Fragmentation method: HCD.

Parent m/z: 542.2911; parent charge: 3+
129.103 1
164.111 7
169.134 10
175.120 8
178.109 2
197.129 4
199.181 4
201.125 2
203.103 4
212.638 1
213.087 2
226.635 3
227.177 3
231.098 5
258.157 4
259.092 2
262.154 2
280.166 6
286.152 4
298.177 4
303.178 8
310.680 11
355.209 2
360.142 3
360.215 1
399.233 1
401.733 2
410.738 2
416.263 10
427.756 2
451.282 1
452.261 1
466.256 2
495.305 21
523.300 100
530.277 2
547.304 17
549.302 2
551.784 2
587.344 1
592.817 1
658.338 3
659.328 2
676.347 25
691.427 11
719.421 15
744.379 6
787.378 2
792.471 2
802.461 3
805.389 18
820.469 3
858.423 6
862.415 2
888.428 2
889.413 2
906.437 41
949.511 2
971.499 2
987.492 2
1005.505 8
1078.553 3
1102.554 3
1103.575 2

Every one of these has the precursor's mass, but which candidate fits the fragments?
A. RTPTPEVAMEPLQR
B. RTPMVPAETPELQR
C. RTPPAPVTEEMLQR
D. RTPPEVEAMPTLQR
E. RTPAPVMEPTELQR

(C)

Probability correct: 0.99
Assignments:
m/z 169.13: PV-CO internal
m/z 175.12: y1+
m/z 178.11: b3++
m/z 197.13: PV internal
m/z 201.13: VT internal
m/z 203.10: TE-CO internal
m/z 213.09: TE-H2O internal
m/z 226.64: b4++
m/z 231.10: TE internal
m/z 258.16: b2+
m/z 259.09: EE internal
m/z 262.15: b5++
m/z 280.17: PVT-H2O internal
m/z 286.15: y2-NH3+
m/z 298.18: PVT internal
m/z 303.18: y2+
m/z 310.68: b6++
m/z 355.21: b3+
m/z 360.14: TEE internal
m/z 360.22: b7++
m/z 399.23: y3-NH3+
m/z 401.73: b8-H2O++
m/z 410.74: b8++
m/z 416.26: y3+
m/z 452.26: b4+
m/z 466.26: b9-H2O++
m/z 495.31: a5+
m/z 523.30: b5+
m/z 530.28: y4-NH3+
m/z 547.30: y4+
m/z 551.78: y9++
m/z 658.34: y5-H2O+
m/z 676.35: y5+
m/z 691.43: a7+
m/z 719.42: b7+
m/z 787.38: y6-H2O+
m/z 792.47: a8+
m/z 802.46: b8-H2O+
m/z 805.39: y6+
m/z 820.47: b8+
m/z 888.43: y7-H2O+
m/z 889.41: y7-NH3+
m/z 906.44: y7+
m/z 949.51: b9+
m/z 987.49: y8-H2O+
m/z 1005.51: y8+
m/z 1078.55: b10+
m/z 1102.55: y9+